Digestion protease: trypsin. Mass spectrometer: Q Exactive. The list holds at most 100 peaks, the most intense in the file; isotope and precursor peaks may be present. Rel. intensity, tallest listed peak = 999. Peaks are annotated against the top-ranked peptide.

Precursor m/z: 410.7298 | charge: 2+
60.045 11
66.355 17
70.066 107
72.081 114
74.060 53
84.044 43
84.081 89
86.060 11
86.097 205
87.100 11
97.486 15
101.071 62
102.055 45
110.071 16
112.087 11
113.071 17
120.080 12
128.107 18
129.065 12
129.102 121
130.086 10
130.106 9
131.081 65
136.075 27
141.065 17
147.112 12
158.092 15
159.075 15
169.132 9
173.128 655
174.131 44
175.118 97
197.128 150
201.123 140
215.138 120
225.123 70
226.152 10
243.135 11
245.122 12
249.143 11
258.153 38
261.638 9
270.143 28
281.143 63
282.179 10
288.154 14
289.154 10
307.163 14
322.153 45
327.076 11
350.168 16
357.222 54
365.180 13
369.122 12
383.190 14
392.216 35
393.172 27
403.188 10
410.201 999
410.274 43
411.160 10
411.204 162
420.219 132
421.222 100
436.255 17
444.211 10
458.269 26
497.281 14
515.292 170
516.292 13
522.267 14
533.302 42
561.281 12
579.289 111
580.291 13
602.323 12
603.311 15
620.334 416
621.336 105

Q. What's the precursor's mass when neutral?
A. The neutral mass is 819.445 Da, from (m/z − 1.00728) × 2.

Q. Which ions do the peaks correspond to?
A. 173.13 [a2], 620.33 [y6], 86.10 [imm L/I], 515.29 [y5-H2O], 201.12 [b2], 420.22 [y4], 72.08 [imm V], 621.34 [y6 iso1], 175.12 [y1], 131.08 [GT-CO internal], 74.06 [a1], 174.13 [a2 iso1], 533.30 [y5], 258.15 [y5-H2O^2], 270.14 [b3-H2O], 141.07 [GT-H2O internal], 158.09 [y1-NH3], 159.08 [GT internal], 603.31 [y6-NH3], 288.15 [b3], 516.29 [y5-H2O iso1], 602.32 [y6-H2O], 245.12 [y2-NH3], 112.09 [imm R-NH3], 87.10 [imm L/I iso1], 60.05 [imm S], 403.19 [y4-NH3]

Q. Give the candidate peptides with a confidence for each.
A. TVSIGTSR - 99%

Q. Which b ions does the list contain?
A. b2 and b3.